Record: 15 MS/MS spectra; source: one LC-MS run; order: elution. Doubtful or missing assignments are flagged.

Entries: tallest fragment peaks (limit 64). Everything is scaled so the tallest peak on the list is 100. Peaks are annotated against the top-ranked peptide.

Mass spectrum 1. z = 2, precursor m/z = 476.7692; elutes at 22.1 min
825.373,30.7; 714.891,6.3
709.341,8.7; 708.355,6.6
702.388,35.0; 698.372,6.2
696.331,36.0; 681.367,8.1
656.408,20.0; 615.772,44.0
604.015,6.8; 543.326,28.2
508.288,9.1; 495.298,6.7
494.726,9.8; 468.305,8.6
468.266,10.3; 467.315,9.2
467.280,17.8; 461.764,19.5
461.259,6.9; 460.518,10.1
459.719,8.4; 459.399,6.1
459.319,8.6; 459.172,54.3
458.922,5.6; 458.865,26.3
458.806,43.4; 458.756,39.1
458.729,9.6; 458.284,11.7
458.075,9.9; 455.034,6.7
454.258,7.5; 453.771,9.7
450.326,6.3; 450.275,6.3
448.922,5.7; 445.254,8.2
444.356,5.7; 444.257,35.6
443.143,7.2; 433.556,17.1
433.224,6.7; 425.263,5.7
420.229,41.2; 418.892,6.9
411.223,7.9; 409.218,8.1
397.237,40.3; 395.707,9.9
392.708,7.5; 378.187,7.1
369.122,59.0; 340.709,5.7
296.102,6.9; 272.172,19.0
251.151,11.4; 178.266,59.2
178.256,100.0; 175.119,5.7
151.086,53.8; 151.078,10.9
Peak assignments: no ion series assigned
Peptide call: no confident match
Precursor neutral mass: 951.524 Da

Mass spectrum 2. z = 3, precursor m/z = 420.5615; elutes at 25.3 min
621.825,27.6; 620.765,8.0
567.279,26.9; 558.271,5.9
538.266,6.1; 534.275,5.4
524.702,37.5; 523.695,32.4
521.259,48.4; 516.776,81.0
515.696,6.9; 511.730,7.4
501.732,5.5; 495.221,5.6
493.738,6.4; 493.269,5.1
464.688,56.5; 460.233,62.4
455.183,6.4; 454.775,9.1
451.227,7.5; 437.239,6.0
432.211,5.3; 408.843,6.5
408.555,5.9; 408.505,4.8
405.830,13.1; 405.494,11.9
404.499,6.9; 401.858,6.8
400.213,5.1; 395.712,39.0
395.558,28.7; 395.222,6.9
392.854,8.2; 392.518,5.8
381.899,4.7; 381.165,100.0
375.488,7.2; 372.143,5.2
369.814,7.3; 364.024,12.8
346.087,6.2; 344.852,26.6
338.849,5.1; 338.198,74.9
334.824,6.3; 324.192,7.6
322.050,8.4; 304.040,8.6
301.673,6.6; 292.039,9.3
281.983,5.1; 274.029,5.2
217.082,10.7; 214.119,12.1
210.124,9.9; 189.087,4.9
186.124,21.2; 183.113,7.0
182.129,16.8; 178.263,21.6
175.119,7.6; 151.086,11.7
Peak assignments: y9(2+) 516.776, y6(2+) 338.198, y8(2+) 460.233, y7(2+) 395.712, b5-H2O 567.279, y9(3+) 344.852, b2-H2O 210.124, b3-NH3 324.192, y1 175.119, y8-H2O(2+) 451.227, b10-H2O(2+) 534.275
Peptide call: QVIEDSTGVRR (98%)
Calculated monoisotopic mass: 1258.6630 Da | Mass error: -0.2 ppm | Share of listed intensity explained: 33% | Bond coverage: 5 of 10 | Organism: Homo sapiens | Precursor neutral mass: 1258.663 Da

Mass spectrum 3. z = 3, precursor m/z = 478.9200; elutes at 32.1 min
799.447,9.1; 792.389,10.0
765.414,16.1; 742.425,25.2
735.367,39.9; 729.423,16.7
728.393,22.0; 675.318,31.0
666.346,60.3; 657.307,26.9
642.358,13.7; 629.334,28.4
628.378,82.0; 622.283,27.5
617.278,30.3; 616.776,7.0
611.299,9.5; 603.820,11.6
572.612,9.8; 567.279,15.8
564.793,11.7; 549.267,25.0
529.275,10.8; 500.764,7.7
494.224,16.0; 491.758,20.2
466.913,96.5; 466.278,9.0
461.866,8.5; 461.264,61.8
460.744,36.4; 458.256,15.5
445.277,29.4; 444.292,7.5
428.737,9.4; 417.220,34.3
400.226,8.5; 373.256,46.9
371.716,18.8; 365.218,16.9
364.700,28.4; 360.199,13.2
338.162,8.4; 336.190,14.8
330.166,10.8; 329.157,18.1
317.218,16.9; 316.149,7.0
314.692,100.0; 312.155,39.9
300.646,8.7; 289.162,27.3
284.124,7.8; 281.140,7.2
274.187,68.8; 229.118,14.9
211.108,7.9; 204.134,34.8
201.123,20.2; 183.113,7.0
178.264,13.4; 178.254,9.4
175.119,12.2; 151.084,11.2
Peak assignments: y5 417.220, y9 675.318, b5-H2O 629.334, y3 289.162, y9-H2O 657.307, b6-H2O 742.425, a2 201.123, b6-H2O(2+) 371.716, y9-H2O(2+) 329.157, b2 229.118, y4 360.199, y1 175.119, b12-H2O(2+) 564.793, y13(2+) 603.820, b11-H2O(2+) 529.275, b8-H2O(2+) 428.737, b7-H2O 799.447, b4-H2O 466.278, y8-H2O(2+) 300.646, b7-H2O(2+) 400.226, y9(2+) 338.162, b2-H2O 211.108, b10-H2O(2+) 500.764, y7(2+) 281.140
Peptide call: EVVRYLGGSGGAGGR (99%)
Calculated monoisotopic mass: 1433.7375 Da | Mass error: +0.4 ppm | Share of listed intensity explained: 26% | Bond coverage: 7 of 14 | Organism: Homo sapiens | Precursor neutral mass: 1433.738 Da
Looks chimeric with: EVTPSAVVR, 2+, precursor 479.27. Ions: y2 274.187, b3 330.166, y3 373.256, y4 444.292, y6 628.378, y7 729.423

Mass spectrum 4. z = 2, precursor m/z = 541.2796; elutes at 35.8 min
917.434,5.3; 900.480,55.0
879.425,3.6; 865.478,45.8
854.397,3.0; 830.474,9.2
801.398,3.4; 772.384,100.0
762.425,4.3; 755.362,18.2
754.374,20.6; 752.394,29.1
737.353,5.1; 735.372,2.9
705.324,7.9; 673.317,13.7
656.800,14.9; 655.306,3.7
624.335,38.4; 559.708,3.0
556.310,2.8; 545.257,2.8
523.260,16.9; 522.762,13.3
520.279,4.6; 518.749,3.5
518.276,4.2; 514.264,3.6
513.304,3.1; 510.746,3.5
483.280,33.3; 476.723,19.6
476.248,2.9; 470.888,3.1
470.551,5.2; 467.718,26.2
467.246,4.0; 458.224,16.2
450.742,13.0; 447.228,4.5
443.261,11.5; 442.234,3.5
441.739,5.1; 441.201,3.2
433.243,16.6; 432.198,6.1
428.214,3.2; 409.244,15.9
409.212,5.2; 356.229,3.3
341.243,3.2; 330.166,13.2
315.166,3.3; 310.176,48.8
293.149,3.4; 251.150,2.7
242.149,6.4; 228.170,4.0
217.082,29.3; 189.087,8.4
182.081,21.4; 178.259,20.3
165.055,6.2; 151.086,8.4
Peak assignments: b7 772.384, b8 900.480, y2 310.176, y5 624.335, int. ES 217.082, y1 182.081, b7-H2O 754.374, b7-NH3 755.362, b4 458.224, int. LES 330.166, b8(2+) 450.742, int. SLNK 443.261, int. ES-CO 189.087, b2 242.149, b8-H2O(2+) 441.739, y4-NH3 520.279, b8-NH3(2+) 442.234, y2-NH3 293.149, int. LNK 356.229, int. SLN 315.166, b4-NH3 441.201, b5 545.257
Peptide call: QLESSLNKY (60%)
Precursor neutral mass: 1080.545 Da

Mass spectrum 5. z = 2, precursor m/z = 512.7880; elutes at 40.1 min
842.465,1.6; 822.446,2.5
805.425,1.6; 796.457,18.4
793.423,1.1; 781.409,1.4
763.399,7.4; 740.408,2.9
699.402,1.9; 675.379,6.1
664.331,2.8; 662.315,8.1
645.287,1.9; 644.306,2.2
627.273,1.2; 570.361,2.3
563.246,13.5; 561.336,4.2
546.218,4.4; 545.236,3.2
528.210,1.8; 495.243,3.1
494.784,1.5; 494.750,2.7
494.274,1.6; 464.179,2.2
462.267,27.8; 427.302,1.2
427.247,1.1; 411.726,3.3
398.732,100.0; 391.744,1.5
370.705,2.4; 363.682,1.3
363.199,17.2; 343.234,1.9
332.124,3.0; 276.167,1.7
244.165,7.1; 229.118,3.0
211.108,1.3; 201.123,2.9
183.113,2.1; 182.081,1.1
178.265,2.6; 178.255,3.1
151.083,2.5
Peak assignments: y8(2+) 398.732, y8 796.457, b8-H2O 763.399, y2 244.165, b2 229.118, a2 201.123, b7-H2O 664.331, y6 570.361, y3 343.234, y7 699.402, b8 781.409, b2-H2O 211.108
Peptide call: EVPEGGLVPK (95%)
Calculated monoisotopic mass: 1023.5601 Da | Mass error: +1.4 ppm | Share of listed intensity explained: 52% | Bond coverage: 5 of 9 | Organism: Homo sapiens | Precursor neutral mass: 1023.561 Da
Looks chimeric with: DSFNVVSTR, 2+, precursor 512.76. Ions: y2 276.167, y3 363.199, y4 462.267, b4 464.179, y5 561.336, b5 563.246, b6 662.315, y6 675.379, y7 822.446

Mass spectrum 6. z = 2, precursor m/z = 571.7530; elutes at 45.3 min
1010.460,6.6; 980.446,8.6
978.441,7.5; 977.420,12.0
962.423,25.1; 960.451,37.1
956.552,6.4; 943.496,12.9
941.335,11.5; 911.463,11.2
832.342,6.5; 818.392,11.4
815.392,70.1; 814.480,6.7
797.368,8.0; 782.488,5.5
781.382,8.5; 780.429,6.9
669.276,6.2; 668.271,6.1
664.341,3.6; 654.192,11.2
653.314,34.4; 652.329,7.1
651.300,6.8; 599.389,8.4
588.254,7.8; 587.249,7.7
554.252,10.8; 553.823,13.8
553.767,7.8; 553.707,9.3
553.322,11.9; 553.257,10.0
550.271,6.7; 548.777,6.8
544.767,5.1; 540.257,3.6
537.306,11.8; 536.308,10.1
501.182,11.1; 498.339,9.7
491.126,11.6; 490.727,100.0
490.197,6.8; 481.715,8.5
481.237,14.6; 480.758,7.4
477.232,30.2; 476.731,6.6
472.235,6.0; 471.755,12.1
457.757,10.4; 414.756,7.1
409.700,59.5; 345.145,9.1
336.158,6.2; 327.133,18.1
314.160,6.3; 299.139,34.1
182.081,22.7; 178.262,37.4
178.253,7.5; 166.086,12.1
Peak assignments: no ion series assigned
Peptide call: unassigned
Precursor neutral mass: 1141.491 Da

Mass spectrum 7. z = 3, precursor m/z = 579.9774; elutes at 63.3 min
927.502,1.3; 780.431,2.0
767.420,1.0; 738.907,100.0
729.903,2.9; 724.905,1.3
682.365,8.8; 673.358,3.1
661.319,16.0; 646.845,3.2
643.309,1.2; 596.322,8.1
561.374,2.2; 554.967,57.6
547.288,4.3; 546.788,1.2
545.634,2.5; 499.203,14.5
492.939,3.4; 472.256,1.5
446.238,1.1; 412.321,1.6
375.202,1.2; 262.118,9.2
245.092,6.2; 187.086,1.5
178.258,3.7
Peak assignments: no ion series assigned
Peptide call: no confident match
Precursor neutral mass: 1736.910 Da

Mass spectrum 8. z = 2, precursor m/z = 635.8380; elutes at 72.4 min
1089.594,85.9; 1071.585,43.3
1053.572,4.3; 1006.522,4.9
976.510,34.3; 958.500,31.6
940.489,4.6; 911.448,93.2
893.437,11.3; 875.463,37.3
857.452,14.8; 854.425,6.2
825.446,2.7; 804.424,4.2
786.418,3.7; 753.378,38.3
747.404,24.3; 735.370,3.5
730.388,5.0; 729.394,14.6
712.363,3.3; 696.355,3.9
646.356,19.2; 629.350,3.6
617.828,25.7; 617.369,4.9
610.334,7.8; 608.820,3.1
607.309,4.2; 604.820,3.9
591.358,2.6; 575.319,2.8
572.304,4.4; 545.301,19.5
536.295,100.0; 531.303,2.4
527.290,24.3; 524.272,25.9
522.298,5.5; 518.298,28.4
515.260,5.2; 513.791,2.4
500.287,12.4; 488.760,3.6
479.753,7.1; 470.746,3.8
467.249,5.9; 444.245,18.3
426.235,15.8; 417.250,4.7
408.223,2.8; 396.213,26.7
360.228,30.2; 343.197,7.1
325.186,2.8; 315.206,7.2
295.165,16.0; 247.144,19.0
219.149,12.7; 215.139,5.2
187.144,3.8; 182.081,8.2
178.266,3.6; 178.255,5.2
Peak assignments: y10 911.448, b12 1089.594, b12-H2O 1071.585, y8 753.378, b10 875.463, b11 976.510, b11-H2O 958.500, b3 360.228, b5 518.298, y3 396.213, y5 524.272, b8 747.404, b7 646.356, b2 247.144, y2 295.165, b10-H2O 857.452, b8-H2O 729.394, a2 219.149, b5-H2O 500.287, y10-H2O 893.437, y1 182.081, int. GATL 343.197, y9 854.425, y4 467.249, int. TL 215.139, y11-H2O 1006.522, b4 417.250, y6-H2O 607.309, b9 804.424, y7 696.355, int. TL-CO 187.144, b9-H2O 786.418, y8-H2O 735.370, b6 575.319
Peptide call: VFIGTGATGATLY (99%)
Calculated monoisotopic mass: 1269.6605 Da | Mass error: +0.7 ppm | Share of listed intensity explained: 69% | Bond coverage: 11 of 12 | Organism: Homo sapiens | Precursor neutral mass: 1269.661 Da

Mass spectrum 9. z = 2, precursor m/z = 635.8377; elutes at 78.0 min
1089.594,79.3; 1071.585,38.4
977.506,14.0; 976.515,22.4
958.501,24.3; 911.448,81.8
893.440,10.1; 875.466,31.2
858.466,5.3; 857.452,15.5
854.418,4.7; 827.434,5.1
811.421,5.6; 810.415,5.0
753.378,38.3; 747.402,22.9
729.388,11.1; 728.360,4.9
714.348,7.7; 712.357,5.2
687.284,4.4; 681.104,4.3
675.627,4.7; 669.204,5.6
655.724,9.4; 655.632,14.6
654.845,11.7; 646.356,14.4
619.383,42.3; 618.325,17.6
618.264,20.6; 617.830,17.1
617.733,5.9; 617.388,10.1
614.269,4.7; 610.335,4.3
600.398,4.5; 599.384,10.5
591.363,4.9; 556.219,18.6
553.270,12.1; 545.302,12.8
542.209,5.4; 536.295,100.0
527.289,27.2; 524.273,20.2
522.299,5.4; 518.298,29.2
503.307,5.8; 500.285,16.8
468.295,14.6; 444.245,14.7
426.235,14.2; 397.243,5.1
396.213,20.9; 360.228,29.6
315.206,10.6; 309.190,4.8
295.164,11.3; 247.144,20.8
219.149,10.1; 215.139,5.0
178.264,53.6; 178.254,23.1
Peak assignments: y10 911.448, b12 1089.594, b12-H2O 1071.585, y8 753.378, b10 875.466, b3 360.228, b5 518.298, b11-H2O 958.501, b8 747.402, b11 976.515, y3 396.213, b2 247.144, y5 524.273, b5-H2O 500.285, b10-H2O 857.452, b7 646.356, y2 295.164, b8-H2O 729.388, y10-H2O 893.440, a2 219.149, int. TL 215.139, y9 854.418
Peptide call: VFIGTGATGATLY (99%)
Calculated monoisotopic mass: 1269.6605 Da | Mass error: +0.3 ppm | Share of listed intensity explained: 49% | Bond coverage: 9 of 12 | Organism: Homo sapiens | Precursor neutral mass: 1269.661 Da

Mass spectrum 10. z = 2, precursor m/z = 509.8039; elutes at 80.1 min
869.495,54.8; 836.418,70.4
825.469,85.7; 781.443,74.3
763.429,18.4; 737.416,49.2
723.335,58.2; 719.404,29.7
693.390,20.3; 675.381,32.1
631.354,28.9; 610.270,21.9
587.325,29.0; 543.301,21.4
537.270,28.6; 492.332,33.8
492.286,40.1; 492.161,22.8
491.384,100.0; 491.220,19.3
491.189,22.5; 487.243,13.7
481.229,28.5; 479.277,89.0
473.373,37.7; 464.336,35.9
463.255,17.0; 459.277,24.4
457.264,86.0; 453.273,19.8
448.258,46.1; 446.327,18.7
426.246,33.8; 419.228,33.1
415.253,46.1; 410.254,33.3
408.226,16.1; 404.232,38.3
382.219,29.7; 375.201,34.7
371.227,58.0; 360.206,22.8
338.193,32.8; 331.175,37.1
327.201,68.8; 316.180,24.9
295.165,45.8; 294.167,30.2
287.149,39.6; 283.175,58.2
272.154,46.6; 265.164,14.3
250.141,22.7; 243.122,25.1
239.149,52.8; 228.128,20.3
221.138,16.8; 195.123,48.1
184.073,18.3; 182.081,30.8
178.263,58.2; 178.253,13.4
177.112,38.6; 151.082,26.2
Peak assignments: no ion series assigned
Peptide call: unidentified
Precursor neutral mass: 1017.593 Da
Some peaks fit a peptide that may have been co-isolated: FFIEGELY, 2+, precursor 509.25. Ions: y1 182.081, y2 295.165, b3 408.226, y4 481.229, b4 537.270, y5 610.270, b6 723.335, b7 836.418

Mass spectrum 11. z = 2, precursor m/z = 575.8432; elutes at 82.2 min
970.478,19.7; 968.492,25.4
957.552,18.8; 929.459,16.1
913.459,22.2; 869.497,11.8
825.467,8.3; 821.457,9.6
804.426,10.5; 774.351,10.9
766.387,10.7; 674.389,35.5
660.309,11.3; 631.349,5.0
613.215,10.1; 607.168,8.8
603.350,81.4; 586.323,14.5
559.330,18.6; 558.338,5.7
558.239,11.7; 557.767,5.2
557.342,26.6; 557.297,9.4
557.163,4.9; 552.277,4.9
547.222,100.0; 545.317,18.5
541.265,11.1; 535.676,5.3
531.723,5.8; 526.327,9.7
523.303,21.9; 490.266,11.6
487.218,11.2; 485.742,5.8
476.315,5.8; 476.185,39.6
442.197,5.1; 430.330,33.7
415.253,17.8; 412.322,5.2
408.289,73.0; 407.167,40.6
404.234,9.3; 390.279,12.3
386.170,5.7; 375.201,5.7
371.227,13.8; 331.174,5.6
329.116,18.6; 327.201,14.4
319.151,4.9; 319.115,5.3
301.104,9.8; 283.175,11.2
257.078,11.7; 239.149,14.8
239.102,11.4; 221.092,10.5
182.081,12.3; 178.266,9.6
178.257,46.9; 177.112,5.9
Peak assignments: no ion series assigned
Peptide call: unknown
Precursor neutral mass: 1149.672 Da
Some peaks fit a peptide that may have been co-isolated: VLYNIAFM[Oxidation]Y, 2+, precursor 575.29. Ions: y1 182.081, y2 329.116, y3 476.185, b4 490.266, y4 547.222, b5 603.350, y5 660.309, b6 674.389, y6 774.351, b7 821.457, b8 968.492

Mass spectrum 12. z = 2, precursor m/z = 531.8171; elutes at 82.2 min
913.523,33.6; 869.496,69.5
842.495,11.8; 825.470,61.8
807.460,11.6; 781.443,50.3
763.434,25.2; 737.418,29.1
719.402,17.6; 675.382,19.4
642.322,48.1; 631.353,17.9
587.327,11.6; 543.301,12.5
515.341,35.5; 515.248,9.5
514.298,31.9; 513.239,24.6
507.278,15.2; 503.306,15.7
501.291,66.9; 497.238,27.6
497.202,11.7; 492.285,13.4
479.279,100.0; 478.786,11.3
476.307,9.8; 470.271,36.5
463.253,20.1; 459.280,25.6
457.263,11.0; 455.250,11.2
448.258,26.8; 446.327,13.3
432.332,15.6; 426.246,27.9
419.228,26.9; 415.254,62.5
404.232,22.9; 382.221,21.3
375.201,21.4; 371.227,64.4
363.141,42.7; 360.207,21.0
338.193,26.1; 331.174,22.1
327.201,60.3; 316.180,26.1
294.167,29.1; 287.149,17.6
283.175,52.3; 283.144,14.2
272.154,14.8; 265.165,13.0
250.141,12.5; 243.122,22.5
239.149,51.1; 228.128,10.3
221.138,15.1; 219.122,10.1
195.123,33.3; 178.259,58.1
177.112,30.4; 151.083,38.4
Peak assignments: no ion series assigned
Peptide call: unassigned
Precursor neutral mass: 1061.620 Da

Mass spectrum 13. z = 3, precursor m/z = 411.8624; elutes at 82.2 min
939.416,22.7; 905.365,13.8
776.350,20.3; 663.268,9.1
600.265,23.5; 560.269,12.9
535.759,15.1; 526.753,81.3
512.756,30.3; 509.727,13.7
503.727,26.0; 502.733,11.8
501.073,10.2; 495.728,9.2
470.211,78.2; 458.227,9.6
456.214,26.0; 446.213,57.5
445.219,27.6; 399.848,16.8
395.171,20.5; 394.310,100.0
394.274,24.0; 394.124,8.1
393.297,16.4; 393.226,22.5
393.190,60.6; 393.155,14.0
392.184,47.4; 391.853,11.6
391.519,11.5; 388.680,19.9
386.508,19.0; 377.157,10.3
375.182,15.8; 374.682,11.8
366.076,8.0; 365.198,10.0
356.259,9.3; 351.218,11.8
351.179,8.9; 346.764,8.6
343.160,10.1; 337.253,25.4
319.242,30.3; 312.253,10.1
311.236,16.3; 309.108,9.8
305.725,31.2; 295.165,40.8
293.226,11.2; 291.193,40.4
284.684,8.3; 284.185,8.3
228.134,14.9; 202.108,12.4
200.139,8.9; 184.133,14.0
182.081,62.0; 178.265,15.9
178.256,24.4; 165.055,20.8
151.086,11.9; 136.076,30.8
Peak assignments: y1 182.081, y2 295.165, Y immonium 136.076, b8 939.416, b7 776.350, y3 458.227, b6 663.268
Peptide call: NTNDAFLYIY (60%)
Precursor neutral mass: 1232.565 Da

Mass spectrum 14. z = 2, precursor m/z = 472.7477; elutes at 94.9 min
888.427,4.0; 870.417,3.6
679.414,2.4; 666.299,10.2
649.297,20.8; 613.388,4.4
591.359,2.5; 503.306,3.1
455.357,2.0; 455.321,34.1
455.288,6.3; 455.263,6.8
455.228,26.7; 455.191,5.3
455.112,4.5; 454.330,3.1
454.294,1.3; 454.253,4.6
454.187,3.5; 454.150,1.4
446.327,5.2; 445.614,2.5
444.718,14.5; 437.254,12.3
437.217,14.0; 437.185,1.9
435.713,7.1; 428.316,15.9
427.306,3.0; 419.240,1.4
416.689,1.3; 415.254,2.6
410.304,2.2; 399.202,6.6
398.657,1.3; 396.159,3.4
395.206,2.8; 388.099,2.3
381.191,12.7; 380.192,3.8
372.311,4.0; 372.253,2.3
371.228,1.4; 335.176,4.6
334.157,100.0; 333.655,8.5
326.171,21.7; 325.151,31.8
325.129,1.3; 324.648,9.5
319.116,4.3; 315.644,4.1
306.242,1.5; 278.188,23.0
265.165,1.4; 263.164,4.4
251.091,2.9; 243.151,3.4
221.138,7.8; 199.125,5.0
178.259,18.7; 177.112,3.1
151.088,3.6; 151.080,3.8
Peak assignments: no ion series assigned
Peptide call: unknown
Precursor neutral mass: 943.481 Da

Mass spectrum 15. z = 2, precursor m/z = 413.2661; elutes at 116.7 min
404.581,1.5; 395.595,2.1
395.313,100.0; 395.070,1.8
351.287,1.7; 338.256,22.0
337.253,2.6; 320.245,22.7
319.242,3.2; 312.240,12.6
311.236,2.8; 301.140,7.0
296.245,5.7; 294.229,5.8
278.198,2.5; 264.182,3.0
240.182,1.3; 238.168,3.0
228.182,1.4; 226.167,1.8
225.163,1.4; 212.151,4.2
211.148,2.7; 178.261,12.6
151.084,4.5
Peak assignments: no ion series assigned
Peptide call: unidentified
Precursor neutral mass: 824.518 Da

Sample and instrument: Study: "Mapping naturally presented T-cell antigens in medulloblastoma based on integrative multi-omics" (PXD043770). Species sampled: Homo sapiens. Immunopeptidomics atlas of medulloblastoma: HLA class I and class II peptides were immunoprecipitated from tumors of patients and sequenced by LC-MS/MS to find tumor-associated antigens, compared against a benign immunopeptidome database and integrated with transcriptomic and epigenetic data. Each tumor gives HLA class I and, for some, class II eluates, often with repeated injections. Conditions of this sample: material: brain tumor tissue; clinical group: medulloblastoma; extract: HLA class I immunoprecipitation (W6/32). No digest: the peptides were measured without adding a protease. How were the spectra acquired? On Orbitrap Fusion Lumos, using CID.